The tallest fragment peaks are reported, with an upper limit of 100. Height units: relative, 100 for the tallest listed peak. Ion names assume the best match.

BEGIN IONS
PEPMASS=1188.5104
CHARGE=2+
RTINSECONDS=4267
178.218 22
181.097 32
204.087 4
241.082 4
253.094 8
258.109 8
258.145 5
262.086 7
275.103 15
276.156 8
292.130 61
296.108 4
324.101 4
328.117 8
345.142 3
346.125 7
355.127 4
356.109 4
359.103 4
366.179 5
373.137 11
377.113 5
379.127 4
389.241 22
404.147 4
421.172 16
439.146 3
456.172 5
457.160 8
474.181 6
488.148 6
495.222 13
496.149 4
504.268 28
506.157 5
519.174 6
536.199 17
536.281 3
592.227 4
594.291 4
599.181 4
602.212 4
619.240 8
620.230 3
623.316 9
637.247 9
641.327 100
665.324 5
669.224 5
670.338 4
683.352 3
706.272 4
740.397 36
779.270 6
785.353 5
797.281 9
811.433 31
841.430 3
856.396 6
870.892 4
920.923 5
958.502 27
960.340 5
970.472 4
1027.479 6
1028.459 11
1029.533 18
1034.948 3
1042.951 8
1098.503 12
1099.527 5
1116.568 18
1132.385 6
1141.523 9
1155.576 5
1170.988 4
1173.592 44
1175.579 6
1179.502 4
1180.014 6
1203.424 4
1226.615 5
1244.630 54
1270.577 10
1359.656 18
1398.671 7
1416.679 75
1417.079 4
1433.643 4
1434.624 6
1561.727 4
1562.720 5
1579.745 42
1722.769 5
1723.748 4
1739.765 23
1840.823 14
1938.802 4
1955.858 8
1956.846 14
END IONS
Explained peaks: int(HD) 253.094 | int(QE) 258.109 | y2-H2O 258.145 | int(TC[Carbamidomethyl]) 262.086 | b2-NH3 275.103 | y2 276.156 | b2 292.130 | int(C[Carbamidomethyl]Y-CO) 296.108 | int(C[Carbamidomethyl]Y) 324.101 | int(EDT-H2O) 328.117 | int(EDT) 346.125 | int(QED-H2O) 355.127 | int(DTC[Carbamidomethyl]-H2O) 359.103 | int(HDL) 366.179 | int(QED) 373.137 | int(DTC[Carbamidomethyl]) 377.113 | y3 389.241 | b3-NH3 404.147 | b3 421.172 | int(QEDT) 474.181 | int(HDLE) 495.222 | int(C[Carbamidomethyl]YGD) 496.149 | y4 504.268 | int(EDTC[Carbamidomethyl]) 506.157 | b4-NH3 519.174 | b4 536.199 | b5-H2O 619.240 | y5-H2O 623.316 | b5 637.247 | y5 641.327 | y6 740.397 | b6-H2O 779.270 | b6 797.281 | y7 811.433 | y17(2+) 920.923 | y8 958.502 | b7 960.340 | y9 1029.533 | y19(2+) 1042.951 | y10 1116.568 | b9 1132.385 | y11-H2O 1155.576 | y11 1173.592 | p-H2O(2+) 1179.502 | p-H2O(2+) 13C 1180.014 | b10 1203.424 | y12-H2O 1226.615 | y12 1244.630 | y13 1359.656 | y14-H2O 1398.671 | y14 1416.679 | y15-H2O 1561.727 | y15-NH3 1562.720 | y15 1579.745 | y16 1739.765 | y17 1840.823 | y18 1955.858 | y18 13C 1956.846
Best candidate: YQEDTC[Carbamidomethyl]YGDAGSAFAVHDLEK
Confidence in the match: secure, 99%
Modified residues: carbamidomethylation on C6
Molecular formula: C102H146N26O38S
Calculated monoisotopic mass: 2375.0012 Da
Error: +2.1 ppm
Explained intensity: 78%
Bond coverage: 18 of 20
Neutral mass: 2375.006 Da
Order not fixed by the main ion series: Y1-Q2, E20-K21

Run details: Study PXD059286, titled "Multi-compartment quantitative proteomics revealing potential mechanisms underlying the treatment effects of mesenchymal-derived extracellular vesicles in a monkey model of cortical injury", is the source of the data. Sample: Macaca mulatta. The sample: material: depleted plasma; health: cortical injury of primary motor cortex; time: 14 days after injury (before second infusion). Proteolysis was carried out with trypsin. Fragmentation: HCD; instrument: Orbitrap Fusion Lumos.